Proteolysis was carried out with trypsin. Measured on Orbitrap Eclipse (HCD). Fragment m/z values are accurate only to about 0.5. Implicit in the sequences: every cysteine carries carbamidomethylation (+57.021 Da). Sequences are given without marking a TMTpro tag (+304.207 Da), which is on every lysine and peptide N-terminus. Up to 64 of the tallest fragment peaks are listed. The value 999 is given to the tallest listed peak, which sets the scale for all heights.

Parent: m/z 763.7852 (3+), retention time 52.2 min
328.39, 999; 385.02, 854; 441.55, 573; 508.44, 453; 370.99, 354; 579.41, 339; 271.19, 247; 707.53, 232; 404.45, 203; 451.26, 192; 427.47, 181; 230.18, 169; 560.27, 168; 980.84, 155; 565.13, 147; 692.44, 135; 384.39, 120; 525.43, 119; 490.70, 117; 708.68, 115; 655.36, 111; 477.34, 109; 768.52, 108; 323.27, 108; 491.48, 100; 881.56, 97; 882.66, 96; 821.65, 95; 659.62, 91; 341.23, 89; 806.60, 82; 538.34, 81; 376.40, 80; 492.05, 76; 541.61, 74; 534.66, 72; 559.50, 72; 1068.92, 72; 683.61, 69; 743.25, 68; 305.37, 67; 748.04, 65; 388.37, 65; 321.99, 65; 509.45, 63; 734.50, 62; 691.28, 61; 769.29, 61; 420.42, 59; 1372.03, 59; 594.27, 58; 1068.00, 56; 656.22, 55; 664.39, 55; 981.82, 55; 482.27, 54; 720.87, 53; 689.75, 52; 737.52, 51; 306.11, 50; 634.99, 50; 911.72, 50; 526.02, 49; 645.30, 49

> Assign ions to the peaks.
271.19 [b2++] | 328.39 [b3++] | 376.40 [a1] | 385.02 [b4++] | 404.45 [b1] | 441.55 [b5++] | 451.26 [y1] | 508.44 [y2] | 509.45 [y2 13C] | 534.66 [b7++] | 559.50 [y8-H2O++] | 579.41 [y3] | 655.36 [b3 or y10++] | 707.53 [y4] | 708.68 [y4 13C] | 768.52 [b4] | 806.60 [y5] | 881.56 [b5] | 980.84 [b6] | 981.82 [b6 13C]

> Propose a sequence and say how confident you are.
1. VHNLLVSSLDTVQAGK (secure)

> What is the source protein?
HEAT repeat-containing protein 5B (Heatr5b, Q8C547), residues 1388 to 1403.

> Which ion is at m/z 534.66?
The signal at m/z 534.66 is annotated b7++: the first 7 residues (VHNLLVS), charge 2+.

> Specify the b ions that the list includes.
b1, b2, b3, b4, b5, b6 and b7.